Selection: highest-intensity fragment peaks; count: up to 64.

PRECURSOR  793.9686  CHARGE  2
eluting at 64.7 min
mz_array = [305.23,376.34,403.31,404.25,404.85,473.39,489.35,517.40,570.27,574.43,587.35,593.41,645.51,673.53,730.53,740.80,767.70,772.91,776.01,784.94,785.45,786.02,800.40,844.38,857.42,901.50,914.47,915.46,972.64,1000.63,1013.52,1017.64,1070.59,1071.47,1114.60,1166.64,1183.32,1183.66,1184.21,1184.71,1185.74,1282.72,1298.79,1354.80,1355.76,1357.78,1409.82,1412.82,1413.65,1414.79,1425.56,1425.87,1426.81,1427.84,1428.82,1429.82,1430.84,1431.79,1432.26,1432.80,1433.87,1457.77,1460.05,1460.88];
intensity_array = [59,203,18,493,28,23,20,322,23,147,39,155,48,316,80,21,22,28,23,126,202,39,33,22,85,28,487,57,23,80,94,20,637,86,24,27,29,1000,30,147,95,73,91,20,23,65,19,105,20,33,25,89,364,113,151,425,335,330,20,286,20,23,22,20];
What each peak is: 473.39 -> y4 | 587.35 -> y5 | 800.40 -> y8 | 857.42 -> y9 | 914.47 -> y10 | 1013.52 -> y11 | 1070.59 -> y12 | 1183.66 -> y13 | 404.25 -> b1 | 517.40 -> b2 | 574.43 -> b3 | 673.53 -> b4 | 730.53 -> b5 | 844.38 -> b7 | 901.50 -> b8 | 1000.63 -> b9 | 1114.60 -> b10 | 1185.74 -> b11 | 1298.79 -> b12 | 1412.82 -> b13 | 570.27 -> y5-NH3 | 1166.64 -> y13-NH3 | 376.34 -> a1 | 489.35 -> a2 | 645.51 -> a4 | 972.64 -> a9 | 784.94 -> p-H2O(2+) | 915.46 -> y10+i | 1071.47 -> y12+i | 1413.65 -> b13+i
Interpretation: (+304.21)-VIGVGGGGVNAINR, probability 99%
Formula: C62[13C]7H120N20[15N]2O20; Calculated monoisotopic mass: 1585.9225 Da; Explained intensity: 60%; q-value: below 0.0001; From protein: Cell division protein FtsZ (ftsZ, A0A291Q5K3); Taxon: Streptomyces formicae; Precursor neutral mass: 1585.923 Da

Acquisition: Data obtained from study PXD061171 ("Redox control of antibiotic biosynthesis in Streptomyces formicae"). Biological source: Streptomyces formicae. Sample conditions: material: whole-cell biomass; medium: SFM agar; time: 5 days growth. Digest: trypsin. Spectra from Orbitrap Eclipse, fragmentation method CID. Expect fragment mass errors of up to 0.5 m/z.